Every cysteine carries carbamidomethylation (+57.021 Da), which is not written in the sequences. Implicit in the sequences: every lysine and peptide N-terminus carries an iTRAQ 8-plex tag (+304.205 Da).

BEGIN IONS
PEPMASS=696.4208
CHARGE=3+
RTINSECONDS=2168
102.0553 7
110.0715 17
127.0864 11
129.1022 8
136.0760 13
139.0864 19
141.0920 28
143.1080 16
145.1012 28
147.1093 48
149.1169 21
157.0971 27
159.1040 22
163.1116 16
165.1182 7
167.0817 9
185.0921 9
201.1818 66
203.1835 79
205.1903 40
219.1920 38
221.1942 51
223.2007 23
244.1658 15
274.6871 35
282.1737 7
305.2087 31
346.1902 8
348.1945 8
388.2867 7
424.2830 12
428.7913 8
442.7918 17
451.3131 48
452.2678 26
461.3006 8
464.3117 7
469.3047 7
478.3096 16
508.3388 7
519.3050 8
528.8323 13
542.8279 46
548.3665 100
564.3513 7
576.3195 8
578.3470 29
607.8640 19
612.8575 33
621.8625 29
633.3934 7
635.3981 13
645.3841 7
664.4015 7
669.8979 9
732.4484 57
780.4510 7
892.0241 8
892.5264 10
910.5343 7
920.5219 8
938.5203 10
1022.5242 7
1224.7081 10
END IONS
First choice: FKAEASLPSPK
Conf.: very strong, 99%
Other candidates: none in contention
Formula: C75[13C]21H159N22[15N]3O25 | Theoretical neutral mass: 2086.2555 Da | Precursor error: -7.1 ppm | Bonds covered: 9 of 10 | Organism: Capra hircus
Fragment matches: imm E at 102.06, y2^2 at 274.69, cleaved tag at 305.21, a1 at 424.28, b2^2 at 442.79, y1 at 451.31, b3-H2O^2 at 469.30, b3^2 at 478.31, b4^2 at 542.83, y2 at 548.37, b5^2 at 578.35, b6-H2O^2 at 612.86, b6^2 at 621.86, y3 at 635.40, b7-NH3^2 at 669.90, y4 at 732.45, b6-H2O at 1224.71

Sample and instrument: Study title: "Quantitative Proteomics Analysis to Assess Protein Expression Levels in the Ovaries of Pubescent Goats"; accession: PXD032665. The specimen is from Capra hircus. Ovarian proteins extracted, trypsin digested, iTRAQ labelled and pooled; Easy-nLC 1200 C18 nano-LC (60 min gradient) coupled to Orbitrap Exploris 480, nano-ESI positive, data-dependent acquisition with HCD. Recorded for this sample: strain: Anhui white goat; material: ovary; itraq mix: prepubertal and pubertal ovaries. Proteolysis: trypsin.